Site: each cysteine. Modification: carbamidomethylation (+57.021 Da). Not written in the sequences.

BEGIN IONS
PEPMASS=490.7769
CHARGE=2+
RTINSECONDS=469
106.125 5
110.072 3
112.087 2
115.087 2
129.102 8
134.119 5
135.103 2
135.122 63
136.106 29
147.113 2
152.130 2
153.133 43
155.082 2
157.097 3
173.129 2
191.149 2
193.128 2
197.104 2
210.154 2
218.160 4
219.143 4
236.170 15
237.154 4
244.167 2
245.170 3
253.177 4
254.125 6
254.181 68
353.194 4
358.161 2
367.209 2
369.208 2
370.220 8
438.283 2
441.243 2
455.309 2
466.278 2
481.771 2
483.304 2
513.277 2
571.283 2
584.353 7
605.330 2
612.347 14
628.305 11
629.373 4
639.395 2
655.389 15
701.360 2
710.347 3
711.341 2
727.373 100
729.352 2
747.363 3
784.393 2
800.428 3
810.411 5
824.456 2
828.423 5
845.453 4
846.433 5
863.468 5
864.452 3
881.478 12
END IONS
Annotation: 135.122 (y1-H2O), 136.106 (y1-NH3), 153.133 (y1), 236.170 (y2-H2O), 237.154 (y2-NH3), 254.181 (y2), 481.771 (p-H2O²⁺), 513.277 (b4), 628.305 (b5), 710.347 (b6-NH3), 727.373 (b6), 800.428 (a7), 810.411 (b7-H2O), 828.423 (b7), 846.433 (y7)
Sequence: K[Label:13C(6)]NTYDVTK[Label:13C(6)] [highly likely, 85%]; K[Label:13C(6)]TNYDVTK[Label:13C(6)] [less likely, 10%]
Chemical formula: C30[13C]12H69N11O15; Calculated monoisotopic mass: 979.5377 Da; Mass error: +1.6 ppm; Cleavages seen: 5 of 7; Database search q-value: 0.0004; From protein: A-kinase anchor protein 6 (Akap6, Q2VEB4); Position in protein: 1877-1884; Protein's organism: Mus musculus

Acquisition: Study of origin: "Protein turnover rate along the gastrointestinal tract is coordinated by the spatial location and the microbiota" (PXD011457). Taxon: Mus musculus. The sample: treatment: germ-free. The proteins underwent trypsin digestion. Fragmentation by HCD.